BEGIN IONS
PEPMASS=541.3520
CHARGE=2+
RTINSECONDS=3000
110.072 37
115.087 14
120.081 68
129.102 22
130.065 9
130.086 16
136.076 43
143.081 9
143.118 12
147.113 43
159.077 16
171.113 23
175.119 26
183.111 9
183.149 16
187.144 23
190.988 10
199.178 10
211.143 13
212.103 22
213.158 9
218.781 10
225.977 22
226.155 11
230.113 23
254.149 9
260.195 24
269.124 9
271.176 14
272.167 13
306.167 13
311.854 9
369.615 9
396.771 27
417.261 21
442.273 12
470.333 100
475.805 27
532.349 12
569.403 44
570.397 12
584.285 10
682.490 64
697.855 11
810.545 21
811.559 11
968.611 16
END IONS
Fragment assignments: 129.10 y(1)-H2O, 130.09 y(1)-NH3, 143.12 a(2), 147.11 y(1), 159.08 internal-GT, 171.11 b(2), 183.15 internal-PI-CO, 211.14 internal-PI, 212.10 internal-TQ-H2O, 213.16 internal-LV, 230.11 internal-TQ, 254.15 b(3)-H2O, 260.20 y(2), 470.33 y(4), 475.81 y(9)-H2O 2+, 532.35 parent-H2O 2+, 569.40 y(5), 682.49 y(6), 810.55 y(7), 968.61 y(9)
Ranked matches:
  LGTQLVPIIK - secure
Mods: none
Chemical formula: C51H92N12O13
Theoretical neutral mass: 1080.6907 Da
Mass error: -1.1 ppm
Share of listed intensity explained: 53%
Cleavages seen: 8 of 9
From protein: 3-hydroxyanthranilate 3,4-dioxygenase (haao, A0A2U9CFF0)
Measured neutral mass: 1080.689 Da
Peptide ends: one end was not made by the enzyme

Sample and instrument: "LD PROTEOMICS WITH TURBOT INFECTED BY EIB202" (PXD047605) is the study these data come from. Source organism: Scophthalmus maximus. Recorded for this sample: material: liver lipid droplets; time: 48 hours post-injection; treatment: PBS injection (control). For digestion, trypsin was used. Instrument = Q Exactive HF; fragmentation = HCD.